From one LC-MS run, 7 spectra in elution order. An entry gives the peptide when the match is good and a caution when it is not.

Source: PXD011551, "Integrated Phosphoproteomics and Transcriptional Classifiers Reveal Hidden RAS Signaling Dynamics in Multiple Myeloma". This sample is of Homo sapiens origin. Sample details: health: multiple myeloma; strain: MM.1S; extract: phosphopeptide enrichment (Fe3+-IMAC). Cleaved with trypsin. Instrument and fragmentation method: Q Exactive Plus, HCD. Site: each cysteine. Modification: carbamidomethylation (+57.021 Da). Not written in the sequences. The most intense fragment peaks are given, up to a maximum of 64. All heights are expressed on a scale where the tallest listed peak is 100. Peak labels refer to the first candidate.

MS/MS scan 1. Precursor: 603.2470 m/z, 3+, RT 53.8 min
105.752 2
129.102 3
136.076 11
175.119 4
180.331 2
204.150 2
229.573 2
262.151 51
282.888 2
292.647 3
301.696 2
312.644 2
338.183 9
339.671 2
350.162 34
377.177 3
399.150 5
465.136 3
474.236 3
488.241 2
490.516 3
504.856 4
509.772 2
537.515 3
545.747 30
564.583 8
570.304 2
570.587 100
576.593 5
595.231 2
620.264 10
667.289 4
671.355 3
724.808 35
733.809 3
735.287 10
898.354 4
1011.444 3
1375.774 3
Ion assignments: y1 175.119, y2 262.151, y3 377.177, y5 620.264, y6 735.287, y7 898.354, y8 1011.444, b6^2+ 399.150, y12-H3PO4^2+ 733.809, b5-H3PO4^2+ 292.647, b6-H3PO4^2+ 350.162, b9-H3PO4^2+ 545.747, b11-H3PO4^2+ 667.289, b12-H3PO4^2+ 724.808, p-H3PO4^3+ 570.587, int RS[+79.9663]RD 595.231, imm(Y) 136.076
Candidates, best first:
  SRS[+79.9663]RDDLYDQDDSR, 85%
  S[+79.9663]RSRDDLYDQDDSR, 15%
The doubt is over which residue is modified.
Mods: phosphorylation on S3
Observed mass: 1806.719 Da
Residues whose order the peaks leave open: S1-D6, Q10-D11

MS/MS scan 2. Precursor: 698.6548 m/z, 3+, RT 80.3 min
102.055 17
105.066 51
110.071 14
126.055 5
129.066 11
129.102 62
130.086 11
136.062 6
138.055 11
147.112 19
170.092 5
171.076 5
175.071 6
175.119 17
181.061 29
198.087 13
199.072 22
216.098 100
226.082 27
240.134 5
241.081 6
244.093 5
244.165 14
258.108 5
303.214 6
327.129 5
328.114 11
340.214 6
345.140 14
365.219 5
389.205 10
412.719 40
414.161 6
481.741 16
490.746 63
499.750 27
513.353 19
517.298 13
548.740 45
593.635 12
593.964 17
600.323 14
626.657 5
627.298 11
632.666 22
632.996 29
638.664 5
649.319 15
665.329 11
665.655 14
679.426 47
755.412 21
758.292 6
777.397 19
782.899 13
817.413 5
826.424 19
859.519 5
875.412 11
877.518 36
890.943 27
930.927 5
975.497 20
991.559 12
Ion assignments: y1 147.112, y2 303.214, y4 513.353, y6 777.397, y6^2+ 389.205, y8 975.497, y17^2+ 875.412, b2 216.098, b3 345.140, y1-H2O 129.102, y1-NH3 130.086, y6-H3PO4 679.426, y6-H3PO4^2+ 340.214, y8-H3PO4 877.518, y9-H3PO4 991.559, y16-H3PO4^2+ 782.899, y17-H3PO4^2+ 826.424, y18-H3PO4^2+ 890.943, y18-H2O^2+ 930.927, b2-H2O 198.087, b2-NH3 199.072, b3-H2O 327.129, b3-NH3 328.114, b4-H2O 414.161, b8-H2O 758.292, imm(E) 102.055
Candidates, best first:
  SQESGGTESAANPTPS[+79.9663]PIRK, 90%
Mods: phosphorylation on S16
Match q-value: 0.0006
Observed mass: 2092.943 Da
Residues whose order the peaks leave open: S1-Q2, S4-N12, P13-T14, P15-S16, P17-I18

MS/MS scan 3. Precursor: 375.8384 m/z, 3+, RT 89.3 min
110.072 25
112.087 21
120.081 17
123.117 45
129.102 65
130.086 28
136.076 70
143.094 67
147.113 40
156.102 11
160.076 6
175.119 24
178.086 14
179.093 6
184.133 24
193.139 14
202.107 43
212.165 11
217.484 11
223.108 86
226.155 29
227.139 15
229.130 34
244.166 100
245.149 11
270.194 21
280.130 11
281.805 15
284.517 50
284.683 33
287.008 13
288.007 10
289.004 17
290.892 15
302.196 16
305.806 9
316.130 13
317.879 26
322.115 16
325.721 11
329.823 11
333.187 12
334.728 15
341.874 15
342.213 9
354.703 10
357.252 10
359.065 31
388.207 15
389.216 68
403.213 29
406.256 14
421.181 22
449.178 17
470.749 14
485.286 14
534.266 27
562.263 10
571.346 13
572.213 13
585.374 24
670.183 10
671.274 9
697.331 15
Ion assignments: y1 147.113, y2 244.166, y3 357.252, y5 571.346, y6^2+ 354.703, b5 670.183, y1-H2O 129.102, y1-NH3 130.086, y2-H2O 226.155, y2-NH3 227.139, y7-H3PO4^2+ 389.216, y8-H3PO4^2+ 470.749, b5-H3PO4 572.213, b6-H3PO4 671.274, a2 223.108, imm(H) 110.072, imm(Y) 136.076
Candidates, best first:
  SYS[+79.9663]HDVLPK, 98%
Mods: phosphorylation on S3
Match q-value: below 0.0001
Observed mass: 1124.493 Da
Residues whose order the peaks leave open: S1-S3

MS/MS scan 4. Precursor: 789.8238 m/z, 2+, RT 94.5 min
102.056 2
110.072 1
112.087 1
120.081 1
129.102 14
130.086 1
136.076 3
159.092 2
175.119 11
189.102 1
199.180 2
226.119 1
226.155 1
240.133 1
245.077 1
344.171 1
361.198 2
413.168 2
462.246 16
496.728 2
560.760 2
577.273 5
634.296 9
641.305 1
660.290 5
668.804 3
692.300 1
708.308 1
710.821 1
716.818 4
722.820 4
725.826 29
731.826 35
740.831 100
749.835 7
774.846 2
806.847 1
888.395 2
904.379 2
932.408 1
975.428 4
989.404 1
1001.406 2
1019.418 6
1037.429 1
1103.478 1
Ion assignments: y1 175.119, y2 361.198, y3 462.246, y4 577.273, y5 692.300, y8^2+ 496.728, y9^2+ 560.760, y10^2+ 634.296, y2-NH3 344.171, y7-NH3 888.395, y8-NH3 975.428, y9-NH3 1103.478, y11-H3PO4^2+ 668.804, b10-H3PO4 1019.418, p-H3PO4^2+ 740.831, imm(R-NH3) 112.087, imm(F) 120.081, imm(W) 159.092
Candidates, best first:
  GSS[+79.9663]FQSGRDDTWR, 95%
Mods: phosphorylation on S3
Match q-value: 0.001
Observed mass: 1577.633 Da
Residues whose order the peaks leave open: G1-S3, S6-R8

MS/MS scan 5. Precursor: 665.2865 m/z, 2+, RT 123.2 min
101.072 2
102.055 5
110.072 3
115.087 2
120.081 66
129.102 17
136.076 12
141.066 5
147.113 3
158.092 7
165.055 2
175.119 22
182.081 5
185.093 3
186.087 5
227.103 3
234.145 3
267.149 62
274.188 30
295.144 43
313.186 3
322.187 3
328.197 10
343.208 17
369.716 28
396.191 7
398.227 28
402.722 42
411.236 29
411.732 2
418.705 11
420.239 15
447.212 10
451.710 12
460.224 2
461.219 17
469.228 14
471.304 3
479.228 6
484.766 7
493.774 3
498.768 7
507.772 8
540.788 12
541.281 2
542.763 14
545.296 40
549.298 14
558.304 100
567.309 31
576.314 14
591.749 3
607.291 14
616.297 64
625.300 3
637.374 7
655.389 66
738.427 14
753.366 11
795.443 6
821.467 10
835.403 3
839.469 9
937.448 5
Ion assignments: y1 175.119, y2 274.188, y6 753.366, y9^2+ 591.749, b2 295.144, b3 396.191, y1-NH3 158.092, y3-H3PO4 343.208, y4-H3PO4 471.304, y6-H3PO4 655.389, y6-H3PO4^2+ 328.197, y7-H3PO4^2+ 418.705, y8-H3PO4 937.448, y8-H3PO4^2+ 469.228, y9-H3PO4^2+ 542.763, b4-H3PO4 479.228, a2 267.149, p-H3PO4^2+ 616.297, int PS 185.093, int PSK 313.186, imm(F) 120.081
Candidates, best first:
  FFTT[+79.9663]PSKS[+79.9663]VR, 95%
Mods: phosphorylation on T4 and phosphorylation on S8
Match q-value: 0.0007
Observed mass: 1328.558 Da
Residues whose order the peaks leave open: P5-S8

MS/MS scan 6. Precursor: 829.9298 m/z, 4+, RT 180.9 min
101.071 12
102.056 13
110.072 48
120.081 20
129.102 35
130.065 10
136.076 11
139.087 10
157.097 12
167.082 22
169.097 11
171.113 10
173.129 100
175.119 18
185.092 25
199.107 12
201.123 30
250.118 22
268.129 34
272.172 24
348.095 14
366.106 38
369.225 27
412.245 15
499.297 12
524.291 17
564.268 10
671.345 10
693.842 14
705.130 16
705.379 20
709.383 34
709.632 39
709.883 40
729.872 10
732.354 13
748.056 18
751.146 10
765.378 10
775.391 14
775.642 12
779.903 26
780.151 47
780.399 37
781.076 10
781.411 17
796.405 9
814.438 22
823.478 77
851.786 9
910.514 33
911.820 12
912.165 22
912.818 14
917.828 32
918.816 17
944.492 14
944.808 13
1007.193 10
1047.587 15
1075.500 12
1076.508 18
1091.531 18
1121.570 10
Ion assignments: y1 175.119, y2 272.172, y5 499.297, y8 823.478, y8^2+ 412.245, y9 910.514, y10 1047.587, y10^2+ 524.291, y21^2+ 1121.570, y21^3+ 748.056, y22^3+ 781.076, y24^3+ 851.786, y26^3+ 917.828, y28^3+ 1007.193, y29^4+ 779.903, b2 201.123, y15-NH3^2+ 781.411, b14-NH3^2+ 775.391, a2 173.129, int PST[+79.9663]-H2O 348.095, int PST[+79.9663] 366.106, imm(Q) 101.071, imm(E) 102.056, imm(H) 110.072, imm(F) 120.081, y29^4+ 13C 780.151, y29^4+ 13C2 780.399
Candidates, best first:
  TVPST[+79.9663]PTLVVPHRTDGFAEAIHSPQVAGVPR, 50%
  TVPS[+79.9663]TPTLVVPHRTDGFAEAIHSPQVAGVPR, 25%
  TVPSTPT[+79.9663]LVVPHRTDGFAEAIHSPQVAGVPR, 10%
  other, 15%
The doubt is over which residue is modified.
Observed mass: 3315.690 Da

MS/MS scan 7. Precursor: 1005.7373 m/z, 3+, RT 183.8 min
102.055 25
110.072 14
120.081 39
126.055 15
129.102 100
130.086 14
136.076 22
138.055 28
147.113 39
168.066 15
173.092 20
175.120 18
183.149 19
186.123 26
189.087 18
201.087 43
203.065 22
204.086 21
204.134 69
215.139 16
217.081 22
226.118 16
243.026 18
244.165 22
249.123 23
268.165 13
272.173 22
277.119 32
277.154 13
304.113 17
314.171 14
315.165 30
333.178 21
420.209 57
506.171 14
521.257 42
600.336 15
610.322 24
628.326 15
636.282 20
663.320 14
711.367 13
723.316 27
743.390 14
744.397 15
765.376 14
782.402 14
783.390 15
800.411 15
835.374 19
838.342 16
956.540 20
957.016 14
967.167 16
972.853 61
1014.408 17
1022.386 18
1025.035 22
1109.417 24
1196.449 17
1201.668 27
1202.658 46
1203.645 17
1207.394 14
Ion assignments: y1 147.113, y2 204.134, y3 333.178, y4 420.209, y5 521.257, y6 636.282, y7 723.316, y8 838.342, y11 1207.394, b2 201.087, b3 314.171, b6 628.326, b8 800.411, y1-H2O 129.102, y1-NH3 130.086, y2-H2O 186.123, y3-H2O 315.165, y10-H3PO4 1022.386, y11-H3PO4 1109.417, y12-H3PO4 1196.449, b6-H2O 610.322, b7-H2O 711.367, b8-H2O 782.402, b8-NH3 783.390, a1 102.055, a2 173.092, a6 600.336, int TSD 304.113
Candidates, best first:
  EALSNLTALTSDSDTDSSSDS[+79.9663]DSDTSEGK, 80%
  EALSNLTALTSDSDTDSSS[+79.9663]DSDSDTSEGK, 15%
The doubt is over which residue is modified.
Observed mass: 3014.190 Da